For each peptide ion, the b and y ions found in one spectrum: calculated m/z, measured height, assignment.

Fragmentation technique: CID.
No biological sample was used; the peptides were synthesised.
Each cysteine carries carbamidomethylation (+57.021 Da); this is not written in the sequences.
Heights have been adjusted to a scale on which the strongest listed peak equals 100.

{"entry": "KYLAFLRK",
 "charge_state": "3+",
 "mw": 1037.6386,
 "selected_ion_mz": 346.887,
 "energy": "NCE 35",
 "Mz": [147.113, 208.653, 282.187, 292.166, 303.214, 312.181, 317.705, 368.723, 374.247, 405.250, 416.298, 446.774, 455.779, 476.287, 563.366, 623.355, 634.404],
 "height": [4, 4, 9, 1, 10, 3, 6, 2, 20, 3, 16, 5, 100, 7, 6, 2, 8],
 "label": ["y1", "y3(2+)", "y4(2+)", "b2", "y2", "b5(2+)", "y5(2+)", "b6(2+)", "y6(2+)", "b3", "y3", "b7(2+)", "y7(2+)", "b4", "y4", "b5", "y5"]}

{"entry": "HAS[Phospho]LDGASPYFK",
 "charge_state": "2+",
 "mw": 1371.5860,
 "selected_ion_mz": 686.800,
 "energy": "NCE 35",
 "Mz": [209.103, 294.181, 356.687, 376.102, 385.198, 410.155, 442.711, 457.245, 458.682, 489.186, 499.253, 540.213, 554.297, 604.213, 613.748, 618.271, 641.329, 661.234, 712.366, 732.271, 769.388, 819.303, 884.415, 916.356, 997.499, 1079.419, 1164.497, 1226.488, 1235.534],
 "height": [51, 26, 2, 5, 3, 1, 2, 22, 9, 3, 6, 7, 92, 72, 8, 1, 54, 11, 9, 26, 100, 25, 55, 5, 52, 26, 42, 17, 8],
 "label": ["b2", "y2", "y6(2+)", "b3", "y7(2+)", "b8(2+)", "y8(2+)", "y3", "b9(2+)", "b4", "y9(2+)", "b10(2+)", "y4", "b5", "b11(2+)", "y11(2+)", "y5", "b6", "y6", "b7", "y7", "b8", "y8", "b9", "y9", "b10", "y10", "b11", "y11"]}

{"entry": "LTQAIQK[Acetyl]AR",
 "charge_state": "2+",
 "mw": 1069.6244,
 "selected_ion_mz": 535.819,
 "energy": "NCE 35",
 "Mz": [175.119, 215.139, 246.156, 272.664, 329.206, 343.198, 364.724, 413.245, 414.235, 416.262, 428.754, 448.764, 479.277, 527.319, 544.320, 655.377, 657.404, 728.441, 825.483, 856.500, 896.520],
 "height": [7, 3, 9, 3, 4, 5, 2, 2, 19, 21, 43, 2, 16, 100, 52, 8, 31, 33, 7, 13, 9],
 "label": ["y1", "b2", "y2", "y4(2+)", "y5(2+)", "b3", "y6(2+)", "b7(2+)", "b4", "y3", "y7(2+)", "b8(2+)", "y8(2+)", "b5", "y4", "b6", "y5", "y6", "b7", "y7", "b8"]}

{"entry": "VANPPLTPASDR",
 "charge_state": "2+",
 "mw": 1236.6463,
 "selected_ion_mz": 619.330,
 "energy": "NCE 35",
 "Mz": [285.156, 382.208, 428.730, 477.256, 534.278, 545.268, 569.796, 592.345, 646.315, 693.393, 856.452, 953.505],
 "height": [4, 1, 4, 100, 40, 10, 2, 3, 5, 4, 10, 18],
 "label": ["b3", "b4", "y8(2+)", "y9(2+)", "y10(2+)", "y5", "y11(2+)", "b6", "y6", "b7", "y8", "y9"]}